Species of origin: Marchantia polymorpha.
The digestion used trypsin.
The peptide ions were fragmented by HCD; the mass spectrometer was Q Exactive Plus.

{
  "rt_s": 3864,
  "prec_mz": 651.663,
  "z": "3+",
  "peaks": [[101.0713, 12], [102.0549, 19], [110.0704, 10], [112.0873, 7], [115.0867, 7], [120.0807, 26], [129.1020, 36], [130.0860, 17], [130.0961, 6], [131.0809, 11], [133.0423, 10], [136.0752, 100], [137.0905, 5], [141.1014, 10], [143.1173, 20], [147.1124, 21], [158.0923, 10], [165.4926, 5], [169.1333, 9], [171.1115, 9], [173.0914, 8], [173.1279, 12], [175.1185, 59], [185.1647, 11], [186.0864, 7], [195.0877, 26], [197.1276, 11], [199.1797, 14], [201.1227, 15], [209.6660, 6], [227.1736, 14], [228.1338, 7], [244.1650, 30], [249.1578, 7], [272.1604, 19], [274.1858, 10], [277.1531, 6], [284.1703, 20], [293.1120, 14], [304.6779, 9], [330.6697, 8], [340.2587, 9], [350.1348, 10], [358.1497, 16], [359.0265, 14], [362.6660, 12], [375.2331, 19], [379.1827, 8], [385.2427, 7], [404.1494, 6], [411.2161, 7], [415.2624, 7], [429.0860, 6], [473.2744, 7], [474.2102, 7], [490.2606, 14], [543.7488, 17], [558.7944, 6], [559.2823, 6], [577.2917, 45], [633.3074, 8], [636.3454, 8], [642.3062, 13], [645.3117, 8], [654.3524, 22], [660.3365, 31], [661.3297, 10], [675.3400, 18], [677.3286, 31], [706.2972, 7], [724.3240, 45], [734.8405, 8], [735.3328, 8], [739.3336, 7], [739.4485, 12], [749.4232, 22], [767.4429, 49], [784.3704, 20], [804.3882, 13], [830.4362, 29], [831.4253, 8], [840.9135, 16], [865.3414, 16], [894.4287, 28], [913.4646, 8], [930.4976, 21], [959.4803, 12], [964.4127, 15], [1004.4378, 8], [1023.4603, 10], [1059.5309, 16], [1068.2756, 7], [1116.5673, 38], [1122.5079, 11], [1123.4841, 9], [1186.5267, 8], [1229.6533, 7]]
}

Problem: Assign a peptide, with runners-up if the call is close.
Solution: ETARPVIYEGLM[Oxidation]SDTVR
How sure: 99%

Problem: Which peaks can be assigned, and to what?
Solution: a1 = 102.0549; Imm-R-NH3 = 112.0873; Imm-Y = 136.0752; y1-NH3 = 158.0923; y1 = 175.1185; y2 = 274.1858; y6-CH4SO 2+ = 330.6697; internal YEG = 350.1348; y6 2+ = 362.6660; y3 = 375.2331; internal PVIY = 473.2744; y4 = 490.2606; b10 2+ = 558.7944; y5-H2O = 559.2823; y5 = 577.2917; b6-H2O = 636.3454; b6 = 654.3524; y6 = 724.3240; b7-H2O = 749.4232; b7 = 767.4429; y8-CH4SO = 830.4362; y8 = 894.4287; b8-NH3 = 913.4646; b8 = 930.4976; y9-CH4SO = 959.4803; y9 = 1023.4603; b9 = 1059.5309; b10 = 1116.5673; y10 = 1186.5267; b11 = 1229.6533

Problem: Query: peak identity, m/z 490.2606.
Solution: m/z 490.2606 corresponds to y4, i.e. the last 4 residues (DTVR), charge 1+.